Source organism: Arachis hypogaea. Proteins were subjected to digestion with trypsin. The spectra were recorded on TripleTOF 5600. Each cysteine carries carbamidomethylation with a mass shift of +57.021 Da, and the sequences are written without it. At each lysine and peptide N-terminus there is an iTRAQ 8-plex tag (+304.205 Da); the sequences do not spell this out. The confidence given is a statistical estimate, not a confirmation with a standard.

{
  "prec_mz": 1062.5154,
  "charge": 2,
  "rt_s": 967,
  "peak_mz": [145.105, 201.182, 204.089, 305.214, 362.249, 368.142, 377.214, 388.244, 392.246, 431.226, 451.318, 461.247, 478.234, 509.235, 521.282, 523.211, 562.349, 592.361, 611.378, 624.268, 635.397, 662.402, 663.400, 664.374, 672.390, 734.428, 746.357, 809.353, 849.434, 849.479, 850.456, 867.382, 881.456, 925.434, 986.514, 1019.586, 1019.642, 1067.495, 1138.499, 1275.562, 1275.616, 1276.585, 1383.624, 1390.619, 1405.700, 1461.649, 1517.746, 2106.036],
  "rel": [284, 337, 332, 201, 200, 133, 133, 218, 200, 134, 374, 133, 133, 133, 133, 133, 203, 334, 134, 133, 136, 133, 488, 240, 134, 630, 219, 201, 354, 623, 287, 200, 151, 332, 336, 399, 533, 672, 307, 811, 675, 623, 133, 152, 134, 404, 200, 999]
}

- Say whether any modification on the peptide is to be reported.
  No, nothing to report.

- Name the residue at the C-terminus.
  It is arginine (R).

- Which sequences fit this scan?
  {"SSLAADHAAAGNFETAMR": 0.99}

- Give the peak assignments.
  305.214 whole tag, 392.246 b1+, 478.234 y4+, 592.361 b3+, 635.397 a4+, 663.400 b4+, 734.428 b5+, 849.479 b6+, 925.434 y8+, 986.514 b7+, 1067.495 y10+, 1138.499 y11+, 1275.616 y12+, 1390.619 y13+, 1461.649 y14+, 1517.746 b13+

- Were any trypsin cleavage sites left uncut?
  Count: 0.